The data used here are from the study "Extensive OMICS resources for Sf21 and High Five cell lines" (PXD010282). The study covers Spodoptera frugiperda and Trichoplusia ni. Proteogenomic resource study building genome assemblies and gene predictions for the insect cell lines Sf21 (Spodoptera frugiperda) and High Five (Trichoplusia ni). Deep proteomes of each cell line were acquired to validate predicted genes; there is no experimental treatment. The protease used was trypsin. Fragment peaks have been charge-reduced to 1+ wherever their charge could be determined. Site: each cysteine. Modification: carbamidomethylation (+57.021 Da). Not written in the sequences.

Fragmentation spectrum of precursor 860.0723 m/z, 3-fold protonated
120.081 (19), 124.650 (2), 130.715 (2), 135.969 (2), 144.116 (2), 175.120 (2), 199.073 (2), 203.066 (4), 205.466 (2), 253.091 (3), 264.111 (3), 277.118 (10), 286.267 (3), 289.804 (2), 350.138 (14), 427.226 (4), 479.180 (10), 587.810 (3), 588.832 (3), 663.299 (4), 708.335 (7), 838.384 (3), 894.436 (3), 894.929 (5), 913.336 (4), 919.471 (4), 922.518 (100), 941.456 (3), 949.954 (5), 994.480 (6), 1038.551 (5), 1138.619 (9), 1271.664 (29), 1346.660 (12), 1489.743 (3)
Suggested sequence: SDFELAQLNECPHDPGGYFIIR
Match confidence: probable, 90%
Chemical formula: C115H168N30O36S; Precursor mass error: -0.3 ppm; Cleavages seen: 9 of 21; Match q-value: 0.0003; Residues whose order the peaks leave open: S1-D2, L5-A6, L8-C11, H13-D14, P15-I21
Explained peaks: {"y1": 175.120, "y8": 922.518, "y10++": 587.810, "y11": 1271.664, "y15++": 894.436, "b2": 203.066, "b3": 350.138, "b4": 479.180, "b6": 663.299, "y16-NH3++": 949.954, "int FE": 277.118, "imm F": 120.081}